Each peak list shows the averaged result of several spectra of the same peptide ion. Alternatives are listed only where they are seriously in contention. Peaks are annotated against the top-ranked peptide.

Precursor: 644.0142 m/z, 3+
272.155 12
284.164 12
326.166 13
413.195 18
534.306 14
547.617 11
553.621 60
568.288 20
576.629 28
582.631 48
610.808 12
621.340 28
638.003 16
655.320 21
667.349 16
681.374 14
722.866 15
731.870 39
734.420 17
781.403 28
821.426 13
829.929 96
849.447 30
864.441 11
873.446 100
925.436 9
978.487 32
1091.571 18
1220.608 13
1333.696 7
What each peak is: 284.16 [y2] | 534.31 [y4] | 621.34 [y5] | 734.42 [y6] | 849.45 [y7] | 978.49 [y8] | 1091.57 [y9] | 1220.61 [y10] | 610.81 [y10²⁺] | 1333.70 [y11] | 667.35 [y11²⁺] | 731.87 [y12²⁺] | 781.40 [y13²⁺] | 829.93 [y14²⁺] | 553.62 [y14³⁺] | 873.45 [y15²⁺] | 582.63 [y15³⁺] | 272.16 [b3] | 722.87 [y12-H2O²⁺] | 864.44 [y15-H2O²⁺] | 821.43 [b8-H2O] | 638.00 [prec-H2O³⁺] | 326.17 [internal PVE] | 413.20 [internal SPVE] | 568.29 [internal PVELE] | 681.37 [internal PVELEI]
Proposed sequence: ALSPVELEIEDISHLHK (99%)
Modified residues: none; Share of listed intensity explained: 91%; Bonds covered: 13 of 16

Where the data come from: The origin of the sample is Zea mays. Frag. method: CID.